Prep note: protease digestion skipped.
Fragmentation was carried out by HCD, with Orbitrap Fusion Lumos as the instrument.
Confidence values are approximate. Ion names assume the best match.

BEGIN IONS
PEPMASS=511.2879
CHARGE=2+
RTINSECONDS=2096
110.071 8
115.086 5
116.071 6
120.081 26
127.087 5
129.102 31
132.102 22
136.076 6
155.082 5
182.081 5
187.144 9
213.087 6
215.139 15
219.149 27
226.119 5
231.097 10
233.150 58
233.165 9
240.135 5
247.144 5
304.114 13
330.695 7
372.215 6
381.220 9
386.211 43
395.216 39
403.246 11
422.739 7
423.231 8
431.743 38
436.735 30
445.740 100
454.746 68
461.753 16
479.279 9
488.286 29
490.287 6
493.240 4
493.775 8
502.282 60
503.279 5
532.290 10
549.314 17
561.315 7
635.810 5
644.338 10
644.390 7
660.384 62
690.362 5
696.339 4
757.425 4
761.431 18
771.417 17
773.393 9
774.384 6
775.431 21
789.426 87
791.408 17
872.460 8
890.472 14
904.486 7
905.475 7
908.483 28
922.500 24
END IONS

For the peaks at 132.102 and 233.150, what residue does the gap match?
The spacing comes out at 101.048. That corresponds to threonine (T), residue mass 101.048.

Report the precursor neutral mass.
Neutral mass = 2 × (m/z − 1.00728) = 1020.561 Da.

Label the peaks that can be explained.
mz,ion
120.08,F immonium
132.10,y1
213.09,internal ET-H2O
215.14,y2-H2O
219.15,a2
231.10,internal ET
233.15,y2
247.14,b2
330.70,b5^2+
395.22,b6^2+
403.25,b3
436.74,b7-H2O^2+
445.74,b7^2+
461.75,y7^2+
490.29,y4
502.28,prec-H2O^2+
532.29,b4
561.32,internal FREK
660.38,b5
757.43,y6-H2O
761.43,a6
771.42,b6-H2O
775.43,y6
789.43,b6
872.46,b7-H2O
890.47,b7
904.49,y7-H2O
905.48,y7-NH3
922.50,y7

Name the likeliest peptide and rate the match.
#1 VFREKETL [very strong]

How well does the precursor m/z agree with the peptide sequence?
The calculated value is m/z 511.2875, and the resulting error is +0.8 ppm.

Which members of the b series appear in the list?
b2, b3, b4, b5, b6 and b7.